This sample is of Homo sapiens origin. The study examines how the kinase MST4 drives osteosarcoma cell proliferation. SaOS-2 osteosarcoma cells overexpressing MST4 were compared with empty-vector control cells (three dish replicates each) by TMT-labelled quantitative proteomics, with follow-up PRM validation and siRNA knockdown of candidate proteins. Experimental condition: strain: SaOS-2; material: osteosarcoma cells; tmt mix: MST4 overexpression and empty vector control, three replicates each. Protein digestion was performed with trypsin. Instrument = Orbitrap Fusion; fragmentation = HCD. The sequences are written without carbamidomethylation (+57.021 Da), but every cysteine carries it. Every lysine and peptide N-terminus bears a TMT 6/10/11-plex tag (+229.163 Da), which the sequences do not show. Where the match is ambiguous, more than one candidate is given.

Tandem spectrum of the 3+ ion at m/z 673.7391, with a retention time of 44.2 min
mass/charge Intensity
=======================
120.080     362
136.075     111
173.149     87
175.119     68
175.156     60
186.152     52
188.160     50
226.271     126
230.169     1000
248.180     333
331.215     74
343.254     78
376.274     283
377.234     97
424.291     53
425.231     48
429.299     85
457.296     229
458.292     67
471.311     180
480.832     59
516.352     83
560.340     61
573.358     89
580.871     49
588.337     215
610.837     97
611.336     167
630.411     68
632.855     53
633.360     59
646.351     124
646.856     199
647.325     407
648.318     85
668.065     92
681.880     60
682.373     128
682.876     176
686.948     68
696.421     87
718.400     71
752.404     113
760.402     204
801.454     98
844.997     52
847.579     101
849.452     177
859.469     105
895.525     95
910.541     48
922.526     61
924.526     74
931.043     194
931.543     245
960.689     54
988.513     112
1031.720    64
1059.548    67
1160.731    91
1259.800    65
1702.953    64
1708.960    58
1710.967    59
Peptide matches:
1) TNSDIVEALNKK (near certain)
Formula: C80[13C]12H158N19[15N]3O27
Monoisotopic mass: 2018.1980 Da
Explained intensity: 37%
Backbone bonds with an ion: 8 of 11
Protein match: Myocyte-specific enhancer factor 2A (MEF2A, Q02078)
Order not shown by the fragments: N2-D4, N10-K11
Fragment matches:
230.169: tag ion
331.215: b1
376.274: y1
424.291: y3^2+
480.832: y4^2+
516.352: y5^2+
580.871: y6^2+
630.411: y7^2+
647.325: b4
668.065: precursor-NH3^3+
686.948: y8^2+
760.402: b5
844.997: y11^2+
847.579: y3
859.469: b6
988.513: b7
1059.548: b8
1160.731: y6
1259.800: y7